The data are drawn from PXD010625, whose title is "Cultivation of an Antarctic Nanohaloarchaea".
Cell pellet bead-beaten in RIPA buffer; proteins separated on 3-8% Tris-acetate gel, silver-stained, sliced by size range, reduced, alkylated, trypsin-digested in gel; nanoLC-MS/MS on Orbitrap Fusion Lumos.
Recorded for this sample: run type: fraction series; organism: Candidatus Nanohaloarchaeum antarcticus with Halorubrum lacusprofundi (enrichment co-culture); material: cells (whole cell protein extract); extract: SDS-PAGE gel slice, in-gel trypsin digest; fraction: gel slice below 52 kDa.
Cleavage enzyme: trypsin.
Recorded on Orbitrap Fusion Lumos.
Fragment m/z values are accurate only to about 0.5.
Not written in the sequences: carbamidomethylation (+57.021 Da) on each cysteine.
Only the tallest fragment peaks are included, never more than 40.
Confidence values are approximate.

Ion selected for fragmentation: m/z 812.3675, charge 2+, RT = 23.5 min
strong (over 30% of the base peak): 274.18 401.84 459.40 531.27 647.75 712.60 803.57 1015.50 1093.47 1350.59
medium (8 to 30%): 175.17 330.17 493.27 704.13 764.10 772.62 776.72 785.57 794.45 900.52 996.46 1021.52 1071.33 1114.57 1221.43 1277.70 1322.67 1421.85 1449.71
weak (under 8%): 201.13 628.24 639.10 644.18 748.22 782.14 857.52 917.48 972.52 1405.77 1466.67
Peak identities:
175.17 → y1
274.18 → y2
531.27 → y5
401.84 → y7²⁺
917.48 → y8
459.40 → y8²⁺
647.75 → y11²⁺
712.60 → y12²⁺
776.72 → y13²⁺
201.13 → b2
330.17 → b3
493.27 → b4
1093.47 → b9
1221.43 → b11
1350.59 → b12
1449.71 → b13
628.24 → y6-H2O
900.52 → y8-NH3
1015.50 → y9-NH3
1114.57 → y10-NH3
1277.70 → y11-NH3
639.10 → y11-H2O²⁺
1405.77 → y12-H2O
794.45 → a7
1322.67 → a12
803.57 → prec-H2O²⁺
Top hit: AEEYVDDRDAGEVR, confident, 99%
Molecular formula: C66H102N20O28; Theoretical neutral mass: 1622.7172 Da; Error: +2.0 ppm; Intensity explained: 85%; Backbone bonds with an ion: 10 of 13; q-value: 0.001; Observed mass: 1622.720 Da; Residues whose order the peaks leave open: V5-D6, R8-D9, A10-G11